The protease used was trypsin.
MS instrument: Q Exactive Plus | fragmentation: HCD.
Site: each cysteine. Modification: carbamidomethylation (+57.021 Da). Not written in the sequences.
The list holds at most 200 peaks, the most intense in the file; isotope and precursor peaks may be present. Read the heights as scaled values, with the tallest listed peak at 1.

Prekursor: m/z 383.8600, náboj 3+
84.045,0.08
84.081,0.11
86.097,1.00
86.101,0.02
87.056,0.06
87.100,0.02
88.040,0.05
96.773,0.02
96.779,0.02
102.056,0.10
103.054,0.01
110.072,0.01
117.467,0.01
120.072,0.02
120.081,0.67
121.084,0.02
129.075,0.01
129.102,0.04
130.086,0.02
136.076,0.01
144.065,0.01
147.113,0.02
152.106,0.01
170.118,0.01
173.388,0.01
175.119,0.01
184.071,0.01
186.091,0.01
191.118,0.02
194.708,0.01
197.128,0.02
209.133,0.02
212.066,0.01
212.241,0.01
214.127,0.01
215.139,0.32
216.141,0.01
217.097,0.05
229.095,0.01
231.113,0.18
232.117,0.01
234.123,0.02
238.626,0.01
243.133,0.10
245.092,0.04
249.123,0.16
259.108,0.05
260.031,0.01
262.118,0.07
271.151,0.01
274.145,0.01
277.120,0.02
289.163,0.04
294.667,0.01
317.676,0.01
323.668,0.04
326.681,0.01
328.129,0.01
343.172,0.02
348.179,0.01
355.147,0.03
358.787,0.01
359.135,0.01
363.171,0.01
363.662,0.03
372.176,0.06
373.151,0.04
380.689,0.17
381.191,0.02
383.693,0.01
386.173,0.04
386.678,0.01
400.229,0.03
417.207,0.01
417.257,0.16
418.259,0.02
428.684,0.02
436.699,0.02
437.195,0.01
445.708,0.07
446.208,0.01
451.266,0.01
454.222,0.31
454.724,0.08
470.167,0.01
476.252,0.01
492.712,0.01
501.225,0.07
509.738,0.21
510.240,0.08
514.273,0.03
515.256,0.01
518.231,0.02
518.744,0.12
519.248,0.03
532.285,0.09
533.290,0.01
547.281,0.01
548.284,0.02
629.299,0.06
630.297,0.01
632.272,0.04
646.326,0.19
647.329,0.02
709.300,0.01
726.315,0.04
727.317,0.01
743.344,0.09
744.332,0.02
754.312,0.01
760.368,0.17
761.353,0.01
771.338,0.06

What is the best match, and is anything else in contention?
LEFNNDNRK
Est. probability: 99%
Competing matches: none

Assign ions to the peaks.
84.045 (E-H2O immonium) | 84.081 (K-NH3 immonium) | 86.097 (L/I immonium) | 87.056 (N immonium) | 87.100 (L/I immonium isotope) | 88.040 (D immonium) | 102.056 (E immonium) | 120.081 (F immonium) | 121.084 (F immonium isotope) | 129.102 (y1-H2O) | 130.086 (y1-NH3) | 147.113 (y1) | 209.133 (y3++) | 215.139 (a2) | 216.141 (a2 isotope) | 229.095 (internal-NN) | 234.123 (internal-FN-CO) | 243.133 (b2) | 249.123 (internal-EF-CO) | 259.108 (internal-EF-H2O) | 262.118 (internal-FN) | 271.151 (internal-NR) | 277.120 (internal-EF) | 323.668 (y5++) | 372.176 (y6-NH3++) | 380.689 (y6++) | 381.191 (y6++ isotope) | 400.229 (y3-NH3) | 417.257 (y3) | 418.259 (y3 isotope) | 445.708 (y7-NH3++) | 446.208 (y7-NH3++ isotope) | 454.222 (y7++) | 454.724 (y7++ isotope) | 509.738 (y8-H2O++) | 510.240 (y8-H2O++ isotope) | 514.273 (y4-H2O) | 515.256 (y4-NH3) | 518.744 (y8++) | 519.248 (y8++ isotope) | 532.285 (y4) | 533.290 (y4 isotope) | 629.299 (y5-NH3) | 630.297 (y5-NH3 isotope) | 646.326 (y5) | 647.329 (y5 isotope) | 743.344 (y6-NH3) | 760.368 (y6)

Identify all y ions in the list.
y1, y3, y4, y5, y6, y7 and y8.

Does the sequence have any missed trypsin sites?
1 found, after R8.

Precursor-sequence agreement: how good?
The calculated m/z equals 383.8598; accordingly, the error equals +0.6 ppm.

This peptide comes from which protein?
Pyruvate kinase I (pykF, P0AD62, Escherichia coli), residues 343 to 351.